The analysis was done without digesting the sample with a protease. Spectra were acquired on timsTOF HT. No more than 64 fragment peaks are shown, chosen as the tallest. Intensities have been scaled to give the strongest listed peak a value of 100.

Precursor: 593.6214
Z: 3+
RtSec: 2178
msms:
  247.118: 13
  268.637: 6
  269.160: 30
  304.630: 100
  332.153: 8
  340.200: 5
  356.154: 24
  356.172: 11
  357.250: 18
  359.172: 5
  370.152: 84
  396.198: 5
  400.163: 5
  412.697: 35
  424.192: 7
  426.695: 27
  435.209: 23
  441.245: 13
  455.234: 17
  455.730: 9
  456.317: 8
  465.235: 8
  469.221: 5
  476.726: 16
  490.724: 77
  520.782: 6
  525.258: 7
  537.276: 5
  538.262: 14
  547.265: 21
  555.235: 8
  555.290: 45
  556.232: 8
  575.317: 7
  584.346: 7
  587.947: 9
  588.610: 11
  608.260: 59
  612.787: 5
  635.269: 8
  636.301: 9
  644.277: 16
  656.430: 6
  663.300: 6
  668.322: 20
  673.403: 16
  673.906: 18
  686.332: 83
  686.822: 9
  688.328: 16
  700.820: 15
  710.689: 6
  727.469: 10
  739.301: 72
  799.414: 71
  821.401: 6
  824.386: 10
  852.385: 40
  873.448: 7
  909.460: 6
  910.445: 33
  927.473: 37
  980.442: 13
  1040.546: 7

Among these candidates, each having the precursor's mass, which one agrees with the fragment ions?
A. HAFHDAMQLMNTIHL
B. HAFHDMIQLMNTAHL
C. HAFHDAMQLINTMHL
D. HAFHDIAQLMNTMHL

The answer is HAFHDMIQLMNTAHL, option B. Matched b and y ions per candidate: 7 for A, 23 for B, 7 for C and 7 for D.

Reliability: firm
Identified fragments: b4++ at 247.118, y2+ at 269.160, b5++ at 304.630, y3+ at 340.200, b3+ at 356.172, internal-LMN at 359.172, b6++ at 370.152, internal-FHD at 400.163, internal-NTAH at 424.192, b7++ at 426.695, y4+ at 441.245, y8-H2O++ at 455.234, y8-NH3++ at 455.730, b8++ at 490.724, y9++ at 520.782, y5-H2O+ at 537.276, y5-NH3+ at 538.262, b9++ at 547.265, y5+ at 555.290, prec-NH3+++ at 587.947, b5+ at 608.260, b10++ at 612.787, y6-H2O+ at 668.322, y6+ at 686.332, b6+ at 739.301, y7+ at 799.414, y14++ at 821.401, b14++ at 824.386, b7+ at 852.385, y8-H2O+ at 909.460, y8-NH3+ at 910.445, y8+ at 927.473, b8+ at 980.442, y9+ at 1040.546